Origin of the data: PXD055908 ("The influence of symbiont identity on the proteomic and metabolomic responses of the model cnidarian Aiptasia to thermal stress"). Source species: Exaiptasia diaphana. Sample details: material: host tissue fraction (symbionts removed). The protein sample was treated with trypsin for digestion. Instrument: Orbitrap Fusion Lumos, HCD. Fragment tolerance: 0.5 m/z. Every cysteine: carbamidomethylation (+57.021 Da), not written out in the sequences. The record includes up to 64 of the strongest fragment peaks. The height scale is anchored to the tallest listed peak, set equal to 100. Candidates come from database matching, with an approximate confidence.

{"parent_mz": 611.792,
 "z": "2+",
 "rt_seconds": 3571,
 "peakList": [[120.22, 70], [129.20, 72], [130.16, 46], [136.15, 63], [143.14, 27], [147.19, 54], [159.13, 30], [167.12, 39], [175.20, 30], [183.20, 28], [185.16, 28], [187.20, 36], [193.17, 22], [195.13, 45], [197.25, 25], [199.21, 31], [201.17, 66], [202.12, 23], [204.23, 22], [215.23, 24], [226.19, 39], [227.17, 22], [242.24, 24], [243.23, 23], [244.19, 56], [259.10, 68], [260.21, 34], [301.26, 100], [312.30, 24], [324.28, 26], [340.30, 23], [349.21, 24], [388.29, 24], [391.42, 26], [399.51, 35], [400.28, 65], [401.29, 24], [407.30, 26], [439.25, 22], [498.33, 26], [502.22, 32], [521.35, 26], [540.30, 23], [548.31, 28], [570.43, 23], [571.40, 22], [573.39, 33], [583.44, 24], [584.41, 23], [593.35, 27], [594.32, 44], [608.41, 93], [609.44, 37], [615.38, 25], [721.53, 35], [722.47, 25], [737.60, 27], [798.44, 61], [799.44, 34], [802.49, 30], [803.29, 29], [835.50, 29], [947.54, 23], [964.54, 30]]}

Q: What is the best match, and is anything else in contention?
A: [-17.0265]-QM[+15.9949]ENISNFLK (99%)

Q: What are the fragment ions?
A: F immonium = 120.22, y1-H2O = 129.20, y1 = 147.19, y2-H2O or b2-NH3 = 242.24, b2 = 259.10, b3 = 388.29, y3 = 407.30, b4 = 502.22, y4 = 521.35, y5 = 608.41, y5+i = 609.44, b5 = 615.38, y6 = 721.53, y7 = 835.50, y8-NH3 = 947.54, y8 = 964.54

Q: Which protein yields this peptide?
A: Calponin-homology (CH) domain-containing protein (A0A913YDV9), residues 84 to 93 (shared; other genes: 2).

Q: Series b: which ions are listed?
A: b2, b3, b4 and b5.

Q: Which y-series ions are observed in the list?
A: y1, y3, y4, y5, y6, y7 and y8.